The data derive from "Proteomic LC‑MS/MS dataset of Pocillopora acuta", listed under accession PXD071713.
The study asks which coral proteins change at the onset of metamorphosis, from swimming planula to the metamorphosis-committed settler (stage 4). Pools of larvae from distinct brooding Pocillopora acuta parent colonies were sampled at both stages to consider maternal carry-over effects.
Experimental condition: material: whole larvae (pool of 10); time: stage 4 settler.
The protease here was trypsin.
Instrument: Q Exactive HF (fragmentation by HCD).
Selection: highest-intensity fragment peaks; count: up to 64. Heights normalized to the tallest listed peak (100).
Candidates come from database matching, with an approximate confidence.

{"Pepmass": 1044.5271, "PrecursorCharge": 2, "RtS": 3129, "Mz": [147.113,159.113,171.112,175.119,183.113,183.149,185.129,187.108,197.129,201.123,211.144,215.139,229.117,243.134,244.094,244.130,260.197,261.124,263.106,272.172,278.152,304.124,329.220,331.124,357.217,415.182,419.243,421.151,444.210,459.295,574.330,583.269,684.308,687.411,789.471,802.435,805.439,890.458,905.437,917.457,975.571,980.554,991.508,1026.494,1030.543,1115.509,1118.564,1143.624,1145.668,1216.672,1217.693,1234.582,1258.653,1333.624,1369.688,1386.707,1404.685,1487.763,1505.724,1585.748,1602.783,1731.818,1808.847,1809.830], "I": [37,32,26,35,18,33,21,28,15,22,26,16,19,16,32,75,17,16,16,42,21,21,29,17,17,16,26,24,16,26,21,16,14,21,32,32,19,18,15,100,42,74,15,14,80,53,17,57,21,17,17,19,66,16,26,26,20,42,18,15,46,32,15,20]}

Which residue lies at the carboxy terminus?
K, lysine.

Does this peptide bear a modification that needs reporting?
No modification to report.

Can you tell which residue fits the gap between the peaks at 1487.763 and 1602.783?
A gap of 115.020 fits aspartate (D), residue mass 115.027.

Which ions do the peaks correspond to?
147.113  y1
260.197  y2
459.295  y4
574.330  y5
687.411  y6
802.435  y7
917.457  y8
1030.543  y9
1143.624  y10
1258.653  y11
1386.707  y12
1487.763  y13
1602.783  y14
1731.818  y15
187.108  b2
244.130  b3
357.217  b4
1369.688  y12-NH3
1585.748  y14-NH3
583.269  b6-H2O
159.113  a2
329.220  a4
171.112  internal GL
185.129  internal AL
201.123  internal DL-CO
215.139  internal LE-CO
229.117  internal DL
243.134  internal LE
244.094  internal QD
415.182  internal GLED

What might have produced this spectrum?
SVGLEDTQDLIDDLDQALK - confident

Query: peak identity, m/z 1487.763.
The peak at m/z 1487.763 is the ion y13, which here means the last 13 residues (TQDLIDDLDQALK), charge 1+.

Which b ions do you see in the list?
b2, b3 and b4.